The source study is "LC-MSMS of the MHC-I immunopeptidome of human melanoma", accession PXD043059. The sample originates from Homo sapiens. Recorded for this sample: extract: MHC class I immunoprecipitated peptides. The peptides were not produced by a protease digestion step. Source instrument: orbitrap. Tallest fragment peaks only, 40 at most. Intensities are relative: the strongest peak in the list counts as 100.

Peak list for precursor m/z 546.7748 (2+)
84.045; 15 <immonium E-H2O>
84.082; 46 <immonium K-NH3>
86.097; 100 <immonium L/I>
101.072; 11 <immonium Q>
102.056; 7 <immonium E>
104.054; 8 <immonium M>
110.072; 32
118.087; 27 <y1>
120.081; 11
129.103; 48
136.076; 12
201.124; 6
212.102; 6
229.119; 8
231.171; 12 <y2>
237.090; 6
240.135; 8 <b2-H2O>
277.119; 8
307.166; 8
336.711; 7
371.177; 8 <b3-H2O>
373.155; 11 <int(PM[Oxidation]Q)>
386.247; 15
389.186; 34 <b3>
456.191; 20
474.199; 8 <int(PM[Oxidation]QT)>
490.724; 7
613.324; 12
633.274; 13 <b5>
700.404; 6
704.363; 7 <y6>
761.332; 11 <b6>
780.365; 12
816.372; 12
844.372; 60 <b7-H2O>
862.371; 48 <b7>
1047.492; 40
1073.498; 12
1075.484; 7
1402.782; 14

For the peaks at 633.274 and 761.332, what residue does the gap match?
The two peaks differ by 128.058; this matches glutamine (Q), residue mass 128.059.

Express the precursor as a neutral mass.
From (m/z − 1.00728) × 2 we get 1091.535 Da.

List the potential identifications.
KEMPM[Oxidation]QTLV
Reliability: almost certain, 99%

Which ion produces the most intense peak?
It is immonium L/I at m/z 86.097: the immonium ion of leucine or isoleucine.

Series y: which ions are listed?
y1, y2 and y6.

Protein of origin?
Prosaposin (PSAP, P07602), residues 275 to 283.